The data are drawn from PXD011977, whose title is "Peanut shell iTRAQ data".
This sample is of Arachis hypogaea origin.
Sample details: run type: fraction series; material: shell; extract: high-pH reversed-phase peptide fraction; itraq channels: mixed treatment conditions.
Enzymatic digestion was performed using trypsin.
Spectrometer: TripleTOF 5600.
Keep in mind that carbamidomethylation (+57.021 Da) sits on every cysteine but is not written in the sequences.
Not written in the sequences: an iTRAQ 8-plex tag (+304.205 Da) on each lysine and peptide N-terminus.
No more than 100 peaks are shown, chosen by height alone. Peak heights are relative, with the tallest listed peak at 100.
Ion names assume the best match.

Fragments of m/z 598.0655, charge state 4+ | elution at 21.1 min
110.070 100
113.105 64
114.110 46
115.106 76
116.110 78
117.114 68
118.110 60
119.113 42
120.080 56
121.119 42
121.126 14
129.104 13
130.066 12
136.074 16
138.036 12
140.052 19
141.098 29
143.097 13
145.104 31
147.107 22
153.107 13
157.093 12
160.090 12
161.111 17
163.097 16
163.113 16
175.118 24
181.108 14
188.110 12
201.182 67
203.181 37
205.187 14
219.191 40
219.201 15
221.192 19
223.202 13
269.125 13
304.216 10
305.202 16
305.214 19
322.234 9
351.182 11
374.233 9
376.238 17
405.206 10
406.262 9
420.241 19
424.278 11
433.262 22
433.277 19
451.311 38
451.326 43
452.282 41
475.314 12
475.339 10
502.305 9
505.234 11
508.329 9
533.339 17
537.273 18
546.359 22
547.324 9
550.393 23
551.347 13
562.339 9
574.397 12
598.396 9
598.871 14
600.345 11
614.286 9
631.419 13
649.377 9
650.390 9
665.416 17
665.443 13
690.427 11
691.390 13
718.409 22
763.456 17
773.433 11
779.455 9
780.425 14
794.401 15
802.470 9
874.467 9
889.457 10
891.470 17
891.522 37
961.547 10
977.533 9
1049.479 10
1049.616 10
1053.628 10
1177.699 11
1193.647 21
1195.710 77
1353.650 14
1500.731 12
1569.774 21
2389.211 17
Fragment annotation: 110.070 = imm. H | 116.110 = reporter | 115.106 = reporter | 117.114 = reporter | 113.105 = reporter | 118.110 = reporter | 114.110 = reporter | 121.119 = reporter | 119.113 = reporter | 452.282 = b1 | 451.311 = y1 | 550.393 = y2 | 1569.774 = b10-H2O | 1193.647 = b7 | 305.214 = tag ion | 665.416 = y3 | 533.339 = b2-H2O | 794.401 = b10++ | 1353.650 = b8 | 551.347 = b2 | 1500.731 = b9 | 424.278 = a1 | 802.470 = y4 | 779.455 = b4
ID: FVIDREECFSHDVK
Confidence: 0.99
PTMs: only the fixed ones; Molecular formula: C92[13C]14H165N27[15N]2O31S; Monoisotopic mass: 2388.2357 Da; Precursor mass error: -1.2 ppm; Bonds covered: 10 of 13